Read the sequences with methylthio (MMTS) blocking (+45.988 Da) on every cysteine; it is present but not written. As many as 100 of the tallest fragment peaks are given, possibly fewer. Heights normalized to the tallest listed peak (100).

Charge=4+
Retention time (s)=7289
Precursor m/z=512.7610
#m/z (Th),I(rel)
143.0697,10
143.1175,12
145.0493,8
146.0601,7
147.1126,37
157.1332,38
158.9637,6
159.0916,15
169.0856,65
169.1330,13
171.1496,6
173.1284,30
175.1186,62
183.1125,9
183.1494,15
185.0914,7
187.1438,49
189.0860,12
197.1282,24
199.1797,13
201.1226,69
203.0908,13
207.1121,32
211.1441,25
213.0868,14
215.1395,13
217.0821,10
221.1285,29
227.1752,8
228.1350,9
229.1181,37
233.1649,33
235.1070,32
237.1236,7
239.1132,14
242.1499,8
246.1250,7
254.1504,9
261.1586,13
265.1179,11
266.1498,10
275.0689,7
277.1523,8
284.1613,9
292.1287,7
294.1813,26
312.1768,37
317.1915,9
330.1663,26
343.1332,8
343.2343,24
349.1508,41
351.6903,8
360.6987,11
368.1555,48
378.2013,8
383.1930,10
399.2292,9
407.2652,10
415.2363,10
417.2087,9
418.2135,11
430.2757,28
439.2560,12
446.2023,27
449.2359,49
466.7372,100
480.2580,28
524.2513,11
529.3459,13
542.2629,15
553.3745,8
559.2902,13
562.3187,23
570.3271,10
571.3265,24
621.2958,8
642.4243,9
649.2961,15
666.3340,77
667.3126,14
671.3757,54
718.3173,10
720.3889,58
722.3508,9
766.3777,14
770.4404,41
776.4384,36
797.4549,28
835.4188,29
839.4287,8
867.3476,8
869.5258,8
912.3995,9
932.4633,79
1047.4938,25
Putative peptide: YANPLLDTLDPN[Deamidated]GTIHHR 99%
Modifications: deamidation on N12
Calculated mass: 2047.0123 Da
Mass error: +1.3 ppm
Cleavages seen: 12 of 17
Protein: Probable phosphatase PSR2 (PSR2, Q07949)
Protein's organism: Saccharomyces cerevisiae
Order not fixed by the main ion series: Y1-A2, L6-L9, G13-T14
What each peak is:
m/z 175.12: y1
m/z 207.11: a2
m/z 235.11: b2
m/z 312.18: y2
m/z 330.17: LDT internal
m/z 349.15: b3
m/z 351.69: y6-H2O++
m/z 360.70: y6++
m/z 418.21: y7++
m/z 439.26: PLLD internal
m/z 446.20: b4
m/z 449.24: y3
m/z 466.74: y8++
m/z 524.25: y9++
m/z 542.26: b5-NH3
m/z 559.29: b5
m/z 562.32: y4
m/z 621.30: PN[Deamidated]GTIH internal
m/z 720.39: y6
m/z 835.42: y7
m/z 932.46: y8
m/z 1047.49: y9

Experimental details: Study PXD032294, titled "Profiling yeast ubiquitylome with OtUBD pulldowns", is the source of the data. The specimen is from Saccharomyces cerevisiae. Conditions of this sample: material: whole cell lysate, affinity pulldown eluate; medium: YPD; time: mid-exponential phase. The proteins had been digested by trypsin. Spectra were acquired on Q Exactive.